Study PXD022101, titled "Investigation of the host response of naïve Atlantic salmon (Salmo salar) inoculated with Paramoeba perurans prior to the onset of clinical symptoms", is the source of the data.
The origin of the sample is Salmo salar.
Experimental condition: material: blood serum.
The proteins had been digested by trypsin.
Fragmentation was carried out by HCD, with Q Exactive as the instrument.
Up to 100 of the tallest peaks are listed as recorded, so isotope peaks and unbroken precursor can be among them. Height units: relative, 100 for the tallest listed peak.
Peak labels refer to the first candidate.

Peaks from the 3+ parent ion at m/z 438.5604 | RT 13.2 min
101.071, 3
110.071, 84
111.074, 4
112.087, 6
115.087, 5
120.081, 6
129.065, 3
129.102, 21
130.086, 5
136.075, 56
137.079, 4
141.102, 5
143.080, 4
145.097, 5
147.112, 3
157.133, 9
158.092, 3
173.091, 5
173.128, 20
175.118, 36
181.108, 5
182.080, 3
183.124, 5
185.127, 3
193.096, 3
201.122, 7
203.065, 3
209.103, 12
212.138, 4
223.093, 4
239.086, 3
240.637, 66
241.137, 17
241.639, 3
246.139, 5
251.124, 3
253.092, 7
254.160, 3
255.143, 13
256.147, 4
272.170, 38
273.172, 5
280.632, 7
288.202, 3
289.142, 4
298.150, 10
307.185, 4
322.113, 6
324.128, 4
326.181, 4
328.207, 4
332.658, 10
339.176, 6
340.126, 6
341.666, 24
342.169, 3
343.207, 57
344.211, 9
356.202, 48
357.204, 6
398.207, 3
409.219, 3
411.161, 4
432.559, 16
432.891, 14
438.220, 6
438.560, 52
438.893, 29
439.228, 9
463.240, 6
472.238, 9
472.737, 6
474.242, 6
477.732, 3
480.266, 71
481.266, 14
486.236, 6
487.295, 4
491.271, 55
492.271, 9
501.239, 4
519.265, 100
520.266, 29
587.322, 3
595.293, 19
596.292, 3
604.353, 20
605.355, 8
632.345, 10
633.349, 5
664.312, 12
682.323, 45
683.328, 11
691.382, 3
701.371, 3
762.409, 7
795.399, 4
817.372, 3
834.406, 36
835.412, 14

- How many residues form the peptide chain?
  The peptide is 12 residues long.

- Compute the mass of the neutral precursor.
  1312.659 Da, found by subtracting 1.00728 from the m/z and multiplying the difference by 3.

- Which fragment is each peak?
  175.118 → y1
272.170 → y2
343.207 → y3
480.266 → y4
240.637 → y4^2+
595.293 → y5
298.150 → y5^2+
682.323 → y6
341.666 → y6^2+
398.207 → y7^2+
356.202 → b4
519.265 → b5
632.345 → b6
834.406 → b8
486.236 → b9^2+
158.092 → y1-NH3
254.160 → y2-H2O
255.143 → y2-NH3
326.181 → y3-NH3
463.240 → y4-NH3
289.142 → y5-H2O^2+
664.312 → y6-H2O
332.658 → y6-H2O^2+
339.176 → b4-NH3
701.371 → b7-H2O
328.207 → a4
491.271 → a5
604.353 → a6
432.559 → precursor-H2O^3+
438.560 → precursor^3+
101.071 → internal AG-CO
115.087 → internal AA-CO
129.065 → internal AG
143.080 → internal AA
173.128 → internal IS-CO
181.108 → internal HA-CO
201.122 → internal IS
203.065 → internal SD
209.103 → internal HA
253.092 → internal DH
322.113 → internal SDH-H2O
324.128 → internal DHA
340.126 → internal SDH
411.161 → internal SDHA
110.071 → Imm-H
112.087 → Imm-R-NH3
136.075 → Imm-Y
111.074 → Imm-H 13C
137.079 → Imm-Y 13C
241.137 → y4^2+ 13C
241.639 → y4^2+ 13C2
256.147 → y2-NH3 13C
273.172 → y2 13C
342.169 → y6^2+ 13C
344.211 → y3 13C
357.204 → b4 13C
432.891 → precursor-H2O^3+ 13C
438.893 → precursor^3+ 13C
439.228 → precursor^3+ 13C2
481.266 → y4 13C
492.271 → a5 13C
520.266 → b5 13C
596.292 → y5 13C
605.355 → a6 13C
633.349 → b6 13C
683.328 → y6 13C
835.412 → b8 13C

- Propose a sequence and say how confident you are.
  #1 RAAGYISDHAPR 99%

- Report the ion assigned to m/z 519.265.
  You are looking at b5 at m/z 519.265, which corresponds to the first 5 residues (RAAGY), charge 1+.